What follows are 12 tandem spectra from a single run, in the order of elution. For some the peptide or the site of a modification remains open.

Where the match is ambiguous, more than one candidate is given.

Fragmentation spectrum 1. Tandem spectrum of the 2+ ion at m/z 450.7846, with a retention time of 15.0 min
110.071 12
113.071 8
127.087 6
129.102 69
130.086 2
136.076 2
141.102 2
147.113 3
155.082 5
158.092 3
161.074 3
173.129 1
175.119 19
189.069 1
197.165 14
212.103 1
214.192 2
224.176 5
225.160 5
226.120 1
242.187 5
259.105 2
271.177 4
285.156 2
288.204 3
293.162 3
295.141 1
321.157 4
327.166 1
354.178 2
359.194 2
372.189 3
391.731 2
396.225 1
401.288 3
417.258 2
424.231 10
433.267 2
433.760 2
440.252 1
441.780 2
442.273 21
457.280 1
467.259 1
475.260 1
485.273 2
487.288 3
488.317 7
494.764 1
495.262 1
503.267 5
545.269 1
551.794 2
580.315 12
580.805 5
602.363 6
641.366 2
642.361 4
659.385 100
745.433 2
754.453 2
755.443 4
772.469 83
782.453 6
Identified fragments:
| m/z | ion |
|---|---|
| 175.119 | y1+ +R |
| 288.204 | y2+ +L |
| 401.288 | y3+ +L |
| 488.317 | y4+ +S |
| 602.363 | y5+ +N |
| 659.385 | y6+ +G |
| 772.469 | y7+ +L |
| 242.187 | b2+ +KL |
| 158.092 | y1-NH3+ |
| 271.177 | y2-NH3+ |
| 642.361 | y6-NH3+ |
| 754.453 | y7-H2O+ |
| 755.443 | y7-NH3+ |
| 224.176 | b2-H2O+ |
| 225.160 | b2-NH3+ |
| 396.225 | b4-NH3+ |
| 214.192 | a2+ |
| 441.780 | p-H2O++ |
| 442.273 | p-NH3++ |
| 259.105 | internal GNS |
| 285.156 | internal LGN |
| 372.189 | internal LGNS |
Assignment: KLGNSLLR (prob. 99%)

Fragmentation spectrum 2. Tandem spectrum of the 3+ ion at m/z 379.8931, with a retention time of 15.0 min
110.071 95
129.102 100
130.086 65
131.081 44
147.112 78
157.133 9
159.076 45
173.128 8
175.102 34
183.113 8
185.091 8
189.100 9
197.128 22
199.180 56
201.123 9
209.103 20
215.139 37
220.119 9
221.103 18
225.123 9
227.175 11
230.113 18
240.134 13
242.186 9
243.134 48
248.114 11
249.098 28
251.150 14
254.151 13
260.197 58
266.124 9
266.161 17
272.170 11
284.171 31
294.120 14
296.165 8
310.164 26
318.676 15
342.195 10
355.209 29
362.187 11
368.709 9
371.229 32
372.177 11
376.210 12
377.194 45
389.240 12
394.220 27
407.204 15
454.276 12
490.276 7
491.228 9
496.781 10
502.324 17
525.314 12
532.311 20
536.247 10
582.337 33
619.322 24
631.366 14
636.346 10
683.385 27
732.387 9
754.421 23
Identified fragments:
| m/z | ion |
|---|---|
| 147.112 | y1+ +K |
| 260.197 | y2+ +L |
| 389.240 | y3+ +E |
| 502.324 | y4+ +I |
| 631.366 | y5+ +E |
| 394.220 | b3+ +KQH |
| 636.346 | b5+ +LE |
| 318.676 | b5++ |
| 129.102 | y1-H2O+ |
| 130.086 | y1-NH3+ |
| 242.186 | y2-H2O+ |
| 371.229 | y3-H2O+ |
| 240.134 | b2-NH3+ |
| 376.210 | b3-H2O+ |
| 377.194 | b3-NH3+ |
| 189.100 | b3-NH3++ |
| 490.276 | b4-NH3+ |
| 619.322 | b5-NH3+ |
| 310.164 | b5-NH3++ |
| 372.177 | internal EIE |
| 110.071 | Imm-H |
Assignment: KQHLEIELK (prob. 99%)

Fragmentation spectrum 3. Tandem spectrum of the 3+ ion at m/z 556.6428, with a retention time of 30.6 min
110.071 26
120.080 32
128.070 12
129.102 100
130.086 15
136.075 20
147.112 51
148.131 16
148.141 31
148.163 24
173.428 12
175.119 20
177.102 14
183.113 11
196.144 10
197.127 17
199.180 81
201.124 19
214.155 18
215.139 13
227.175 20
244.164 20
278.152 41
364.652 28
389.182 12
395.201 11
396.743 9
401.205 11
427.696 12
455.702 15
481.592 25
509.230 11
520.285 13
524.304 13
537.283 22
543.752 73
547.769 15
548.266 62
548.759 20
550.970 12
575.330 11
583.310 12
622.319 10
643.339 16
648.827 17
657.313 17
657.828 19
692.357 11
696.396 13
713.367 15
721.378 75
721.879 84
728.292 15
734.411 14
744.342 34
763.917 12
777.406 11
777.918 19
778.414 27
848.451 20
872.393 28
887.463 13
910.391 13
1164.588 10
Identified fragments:
| m/z | ion |
|---|---|
| 147.112 | y1+ +K |
| 278.152 | y2+ +M |
| 520.285 | y4+ +IE |
| 734.411 | y6+ +LT |
| 848.451 | y7+ +N |
| 721.378 | y12++ |
| 777.918 | y13++ +L |
| 227.175 | b2+ +LL |
| 524.304 | b9++ |
| 129.102 | y1-H2O+ |
| 130.086 | y1-NH3+ |
| 389.182 | y3-H2O+ |
| 199.180 | a2+ |
| 550.970 | p-NH3+++ |
| 110.071 | Imm-H |
| 721.879 | y12++ isotope |
| 778.414 | y13++ isotope |
Assignment: LLKEQAHNLTIEMK (prob. 99%)

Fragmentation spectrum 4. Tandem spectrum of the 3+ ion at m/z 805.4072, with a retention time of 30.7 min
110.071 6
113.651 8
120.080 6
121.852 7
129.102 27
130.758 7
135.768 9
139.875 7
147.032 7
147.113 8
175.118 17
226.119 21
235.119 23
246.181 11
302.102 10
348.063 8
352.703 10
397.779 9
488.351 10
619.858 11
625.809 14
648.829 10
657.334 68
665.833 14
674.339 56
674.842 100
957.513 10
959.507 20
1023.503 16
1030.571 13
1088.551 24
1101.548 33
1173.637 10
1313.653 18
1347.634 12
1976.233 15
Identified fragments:
| m/z | ion |
|---|---|
| 147.113 | y1+ +K |
| 959.507 | y9+ |
| 1088.551 | y10+ +E |
| 1313.653 | y12+ +PQ |
| 657.334 | y12++ |
| 957.513 | b8+ |
| 1101.548 | b10+ +GS |
| 129.102 | y1-H2O+ |
| 648.829 | y12-NH3++ |
Assignment: KIKNENTEGSPQEDGVELEGLK (prob. 60%); anything else (prob. 40%)

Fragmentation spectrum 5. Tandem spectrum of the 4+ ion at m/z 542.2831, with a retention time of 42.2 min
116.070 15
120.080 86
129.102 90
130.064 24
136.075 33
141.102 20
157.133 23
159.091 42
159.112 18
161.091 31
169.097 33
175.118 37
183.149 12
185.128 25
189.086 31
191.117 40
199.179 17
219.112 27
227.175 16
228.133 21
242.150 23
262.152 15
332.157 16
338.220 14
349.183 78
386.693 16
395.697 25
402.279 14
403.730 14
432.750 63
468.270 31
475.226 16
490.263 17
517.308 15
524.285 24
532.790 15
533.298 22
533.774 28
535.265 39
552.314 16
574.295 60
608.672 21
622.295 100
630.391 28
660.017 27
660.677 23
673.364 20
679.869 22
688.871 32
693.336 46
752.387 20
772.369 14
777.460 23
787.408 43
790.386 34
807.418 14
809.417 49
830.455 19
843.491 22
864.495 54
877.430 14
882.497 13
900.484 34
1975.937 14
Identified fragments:
| m/z | ion |
|---|---|
| 175.118 | y1+ +R |
| 262.152 | y2+ +S |
| 349.183 | y3+ +S |
| 535.265 | y4+ +W |
| 622.295 | y5+ +S |
| 693.336 | y6+ +A |
| 790.386 | y7+ +P |
| 395.697 | y7++ |
| 809.417 | y15++ |
| 660.017 | y18+++ +GFR |
| 189.086 | b2+ +TS |
| 830.455 | b8+ |
| 688.871 | b13++ |
| 332.157 | y3-NH3+ |
| 772.369 | y7-H2O+ |
| 386.693 | y7-H2O++ |
| 752.387 | y14-NH3++ |
| 679.869 | b13-H2O++ |
| 807.418 | b16-H2O++ |
| 161.091 | a2+ |
| 141.102 | internal PA-CO |
| 157.133 | internal IA-CO |
| 169.097 | internal PA |
| 185.128 | internal IA |
| 120.080 | Imm-F |
| 136.075 | Imm-Y |
| 159.091 | Imm-W |
Assignment: TSGFRPIAKPAYSPASWSSR (prob. 99%)

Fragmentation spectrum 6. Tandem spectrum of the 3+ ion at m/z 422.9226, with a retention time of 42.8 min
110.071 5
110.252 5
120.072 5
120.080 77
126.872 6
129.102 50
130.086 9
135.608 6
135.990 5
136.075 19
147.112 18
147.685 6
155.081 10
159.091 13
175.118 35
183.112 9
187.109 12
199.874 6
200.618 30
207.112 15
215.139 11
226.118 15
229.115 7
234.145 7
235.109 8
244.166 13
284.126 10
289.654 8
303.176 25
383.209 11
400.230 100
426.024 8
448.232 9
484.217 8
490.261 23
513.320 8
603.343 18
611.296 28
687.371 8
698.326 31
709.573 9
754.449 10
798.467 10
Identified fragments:
| m/z | ion |
|---|---|
| 175.118 | y1+ +R |
| 303.176 | y3+ +AG |
| 400.230 | y4+ +P |
| 200.618 | y4++ |
| 513.320 | y5+ +L |
| 229.115 | b2+ +LD |
| 754.449 | b7+ |
| 383.209 | y4-NH3+ |
| 226.118 | internal PAG |
Assignment: LDKIGLNLPAGR (prob. 90%)

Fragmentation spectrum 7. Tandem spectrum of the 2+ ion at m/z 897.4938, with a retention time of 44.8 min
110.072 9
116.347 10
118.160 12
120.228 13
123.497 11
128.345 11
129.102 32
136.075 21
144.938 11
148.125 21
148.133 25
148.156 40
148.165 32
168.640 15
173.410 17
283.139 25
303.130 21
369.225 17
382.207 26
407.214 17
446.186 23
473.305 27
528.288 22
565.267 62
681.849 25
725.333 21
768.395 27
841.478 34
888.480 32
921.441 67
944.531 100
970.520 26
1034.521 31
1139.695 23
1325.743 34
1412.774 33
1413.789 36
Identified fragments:
| m/z | ion |
|---|---|
| 473.305 | y4+ |
| 841.478 | y8+ |
| 1139.695 | y11+ +LKG |
| 1325.743 | y13+ +GE |
| 1412.774 | y14+ +S |
| 283.139 | b3+ +GPQ |
| 382.207 | b4+ +V |
| 768.395 | b8+ |
| 129.102 | y1-H2O+ |
| 888.480 | p-H2O++ |
| 1413.789 | y14+ isotope |
Assignment: GPQVSGELKGPGVDVNLK (prob. 90%)

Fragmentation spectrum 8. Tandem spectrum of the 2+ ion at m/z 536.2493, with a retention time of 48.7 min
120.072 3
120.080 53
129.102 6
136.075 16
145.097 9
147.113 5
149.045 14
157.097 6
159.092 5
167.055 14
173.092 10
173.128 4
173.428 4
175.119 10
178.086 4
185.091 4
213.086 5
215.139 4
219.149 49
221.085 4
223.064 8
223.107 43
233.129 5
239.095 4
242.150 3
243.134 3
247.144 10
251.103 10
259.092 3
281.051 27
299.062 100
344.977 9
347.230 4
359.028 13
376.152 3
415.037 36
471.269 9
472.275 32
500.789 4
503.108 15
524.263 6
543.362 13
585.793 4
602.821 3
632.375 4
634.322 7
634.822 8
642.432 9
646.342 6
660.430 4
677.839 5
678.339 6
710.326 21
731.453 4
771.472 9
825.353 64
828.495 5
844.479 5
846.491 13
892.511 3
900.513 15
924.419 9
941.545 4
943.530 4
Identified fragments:
| m/z | ion |
|---|---|
| 175.119 | y1+ +R |
| 524.263 | y3+ +WY |
| 710.326 | y5+ +GE |
| 825.353 | y6+ +D |
| 924.419 | y7+ +V |
| 247.144 | b2+ +FV |
| 219.149 | a2+ |
| 120.080 | Imm-F |
| 136.075 | Imm-Y |
| 159.092 | Imm-W |
Assignment: FVDGEWYR (prob. 98%)

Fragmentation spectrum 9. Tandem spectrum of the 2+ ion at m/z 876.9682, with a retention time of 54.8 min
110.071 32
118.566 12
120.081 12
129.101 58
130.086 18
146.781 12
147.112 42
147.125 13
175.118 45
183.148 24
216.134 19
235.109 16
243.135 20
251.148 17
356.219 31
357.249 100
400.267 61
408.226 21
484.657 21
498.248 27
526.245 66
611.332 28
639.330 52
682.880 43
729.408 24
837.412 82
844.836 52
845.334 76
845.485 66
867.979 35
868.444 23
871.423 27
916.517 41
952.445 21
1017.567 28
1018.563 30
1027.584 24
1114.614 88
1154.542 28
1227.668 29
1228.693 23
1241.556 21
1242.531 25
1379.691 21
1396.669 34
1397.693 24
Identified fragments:
| m/z | ion |
|---|---|
| 147.112 | y1+ +K |
| 357.249 | y3+ +PI |
| 1027.584 | y10+ |
| 1114.614 | y11+ +S |
| 682.880 | y13++ +HI |
| 526.245 | b5+ |
| 639.330 | b6+ +I |
| 1154.542 | b12+ |
| 1396.669 | b14+ +LE |
| 129.101 | y1-H2O+ |
| 130.086 | y1-NH3+ |
| 498.248 | a5+ |
| 611.332 | a6+ |
| 867.979 | p-H2O++ |
| 868.444 | p-NH3++ |
| 110.071 | Imm-H |
Assignment: MSGLHISGGQSVLEPIK (prob. 90%)

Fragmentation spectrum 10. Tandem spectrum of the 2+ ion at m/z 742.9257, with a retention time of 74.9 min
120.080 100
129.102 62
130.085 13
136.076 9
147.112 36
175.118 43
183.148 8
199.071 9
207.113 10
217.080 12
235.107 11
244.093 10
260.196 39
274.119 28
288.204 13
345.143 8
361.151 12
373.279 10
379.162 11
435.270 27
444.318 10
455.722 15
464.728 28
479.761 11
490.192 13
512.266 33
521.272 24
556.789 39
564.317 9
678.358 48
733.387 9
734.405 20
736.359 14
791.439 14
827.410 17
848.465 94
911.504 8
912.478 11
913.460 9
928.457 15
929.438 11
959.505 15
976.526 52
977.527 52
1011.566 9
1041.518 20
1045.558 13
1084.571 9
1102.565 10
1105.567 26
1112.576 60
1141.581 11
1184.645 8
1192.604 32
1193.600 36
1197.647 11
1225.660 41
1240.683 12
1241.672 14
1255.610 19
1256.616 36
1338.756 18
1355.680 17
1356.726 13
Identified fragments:
| m/z | ion |
|---|---|
| 147.112 | y1+ +K |
| 260.196 | y2+ +L |
| 373.279 | y3+ +L |
| 444.318 | y4+ +A |
| 827.410 | b7+ |
| 928.457 | b8+ +T |
| 464.728 | b8++ |
| 1041.518 | b9+ +L |
| 521.272 | b9++ |
| 1112.576 | b10+ +A |
| 556.789 | b10++ |
| 1225.660 | b11+ +L |
| 1338.756 | b12+ +L |
| 129.102 | y1-H2O+ |
| 130.085 | y1-NH3+ |
| 455.722 | b8-H2O++ |
| 512.266 | b9-H2O++ |
| 1084.571 | a10+ |
| 734.405 | p-NH3++ |
Assignment: NRNELAETLALLK (prob. 98%)
Further peaks fit a co-eluting peptide: GSFSEQGINEFLR/2 at m/z 742.36, with y1+ 175.118, y2+ 288.204, b4+ 379.162, y3+ 435.270, y4+ 564.317, y5+ 678.358, y6+ 791.439, y7+ 848.465, y8+ 976.526, y9+ 1105.567, y10+ 1192.604

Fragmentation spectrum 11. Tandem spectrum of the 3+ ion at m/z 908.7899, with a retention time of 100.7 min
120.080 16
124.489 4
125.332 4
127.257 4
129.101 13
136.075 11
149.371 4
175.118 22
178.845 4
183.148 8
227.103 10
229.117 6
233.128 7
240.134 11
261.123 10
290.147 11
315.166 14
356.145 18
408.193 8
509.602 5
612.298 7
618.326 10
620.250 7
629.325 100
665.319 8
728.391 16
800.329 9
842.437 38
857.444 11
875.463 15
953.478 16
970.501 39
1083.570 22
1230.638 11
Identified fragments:
| m/z | ion |
|---|---|
| 175.118 | y1+ +R |
| 290.147 | y2+ +D |
| 629.325 | y5+ +PLE |
| 315.166 | y5++ |
| 728.391 | y6+ +V |
| 842.437 | y7+ +N |
| 970.501 | y8+ +Q |
| 1083.570 | y9+ +I |
| 1230.638 | y10+ +F |
| 665.319 | b5+ |
| 875.463 | b7+ +PI |
| 612.298 | y5-NH3+ |
| 953.478 | y8-NH3+ |
| 240.134 | b2-H2O+ |
| 857.444 | b7-H2O+ |
| 227.103 | internal PE |
| 233.128 | internal PY-CO |
| 261.123 | internal PY |
| 356.145 | internal PEE |
| 408.193 | internal PYF |
| 618.326 | internal PYFPI |
| 620.250 | internal PEEYT |
| 120.080 | Imm-F |
| 136.075 | Imm-Y |
Assignment: EKPYFPIPEEYTFIQNVPLEDR (prob. 90%)

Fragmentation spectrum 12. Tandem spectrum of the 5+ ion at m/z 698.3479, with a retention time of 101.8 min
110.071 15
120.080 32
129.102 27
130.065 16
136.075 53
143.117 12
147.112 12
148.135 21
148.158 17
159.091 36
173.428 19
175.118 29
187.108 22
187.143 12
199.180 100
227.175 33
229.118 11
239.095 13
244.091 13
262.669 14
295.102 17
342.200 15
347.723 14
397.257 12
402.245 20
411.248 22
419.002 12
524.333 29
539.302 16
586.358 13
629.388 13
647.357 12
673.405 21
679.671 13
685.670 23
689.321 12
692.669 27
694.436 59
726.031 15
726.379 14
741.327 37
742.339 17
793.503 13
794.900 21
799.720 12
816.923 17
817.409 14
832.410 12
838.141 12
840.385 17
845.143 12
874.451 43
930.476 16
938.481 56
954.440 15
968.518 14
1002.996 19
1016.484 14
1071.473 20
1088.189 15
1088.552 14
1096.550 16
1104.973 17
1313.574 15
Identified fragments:
| m/z | ion |
|---|---|
| 175.118 | y1+ +R |
| 411.248 | y3+ +HV |
| 524.333 | y4+ +L |
| 262.669 | y4++ |
| 694.436 | y6+ +GI |
| 347.723 | y6++ |
| 793.503 | y7+ +V |
| 397.257 | y7++ |
| 816.923 | y13++ |
| 874.451 | y14++ +D |
| 938.481 | y15++ +Q |
| 1002.996 | y16++ +E |
| 1016.484 | y24+++ |
| 227.175 | b2+ +II |
| 342.200 | b3+ +D |
| 199.180 | a2+ |
| 229.118 | internal ID |
| 244.091 | internal QD |
| 110.071 | Imm-H |
| 136.075 | Imm-Y |
| 159.091 | Imm-W |
Assignment: IIDVVQDHYVDWEQDMERYPYVGILHVR (prob. 90%)

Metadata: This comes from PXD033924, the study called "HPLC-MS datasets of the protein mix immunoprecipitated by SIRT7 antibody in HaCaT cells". Sample organism: Homo sapiens. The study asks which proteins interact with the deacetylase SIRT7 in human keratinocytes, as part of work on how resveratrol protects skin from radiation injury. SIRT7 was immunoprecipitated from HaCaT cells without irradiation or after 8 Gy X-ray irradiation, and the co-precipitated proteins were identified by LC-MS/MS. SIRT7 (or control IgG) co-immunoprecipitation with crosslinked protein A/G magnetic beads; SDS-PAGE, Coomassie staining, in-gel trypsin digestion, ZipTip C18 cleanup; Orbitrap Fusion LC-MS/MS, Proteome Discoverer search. Conditions of this sample: strain: HaCaT; material: keratinocyte cell lysate; medium: DMEM with 10% fetal bovine serum. Digested with trypsin. Setup: Orbitrap Fusion, HCD.